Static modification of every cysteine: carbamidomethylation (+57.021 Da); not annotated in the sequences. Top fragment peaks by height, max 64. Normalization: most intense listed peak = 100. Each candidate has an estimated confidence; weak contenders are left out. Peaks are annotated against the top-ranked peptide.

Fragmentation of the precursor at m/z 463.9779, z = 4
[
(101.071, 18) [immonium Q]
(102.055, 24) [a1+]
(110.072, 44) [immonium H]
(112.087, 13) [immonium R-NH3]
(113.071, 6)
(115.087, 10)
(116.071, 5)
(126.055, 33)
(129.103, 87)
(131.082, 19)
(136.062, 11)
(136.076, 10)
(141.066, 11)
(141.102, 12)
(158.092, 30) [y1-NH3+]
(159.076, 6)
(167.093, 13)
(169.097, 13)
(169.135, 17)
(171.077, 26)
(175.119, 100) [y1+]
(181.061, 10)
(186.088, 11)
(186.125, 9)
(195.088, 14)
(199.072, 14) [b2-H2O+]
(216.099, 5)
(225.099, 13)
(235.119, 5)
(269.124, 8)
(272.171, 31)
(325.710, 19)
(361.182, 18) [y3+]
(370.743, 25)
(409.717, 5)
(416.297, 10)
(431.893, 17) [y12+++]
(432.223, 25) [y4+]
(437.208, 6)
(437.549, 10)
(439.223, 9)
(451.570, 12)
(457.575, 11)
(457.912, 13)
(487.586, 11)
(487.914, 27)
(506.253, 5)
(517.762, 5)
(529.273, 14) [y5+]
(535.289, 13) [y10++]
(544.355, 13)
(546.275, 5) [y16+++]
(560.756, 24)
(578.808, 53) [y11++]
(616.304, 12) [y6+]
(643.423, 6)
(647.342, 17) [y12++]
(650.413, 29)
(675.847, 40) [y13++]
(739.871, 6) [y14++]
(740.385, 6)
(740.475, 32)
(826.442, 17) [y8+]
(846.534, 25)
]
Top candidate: ESSAQGHSSRPISPAADR
Estimated probability: 99%
Modifications: none; Formula: C74H121N27O29; Calculated monoisotopic mass: 1851.8824 Da; Precursor mass error: +0.1 ppm; Intensity explained: 41%; From protein: Cell division control protein 10 (NCU03515, Q1K4P2); Residues: 306-323

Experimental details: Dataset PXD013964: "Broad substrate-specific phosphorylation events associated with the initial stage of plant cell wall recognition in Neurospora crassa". Organism of origin: Neurospora crassa. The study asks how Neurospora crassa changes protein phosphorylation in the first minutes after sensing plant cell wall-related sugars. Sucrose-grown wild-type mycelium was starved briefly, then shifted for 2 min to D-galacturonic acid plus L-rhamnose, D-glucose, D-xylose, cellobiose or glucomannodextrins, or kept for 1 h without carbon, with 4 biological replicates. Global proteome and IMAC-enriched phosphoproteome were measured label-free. The sample: strain: FGSC 2489; genotype: wild type; medium: Vogel's salts, pre-grown on 2% sucrose; treatment: D-galacturonic acid + L-rhamnose; dose: 1 mM each; time: 2 minute. Proteins were digested with trypsin. The peptides were measured on Q Exactive.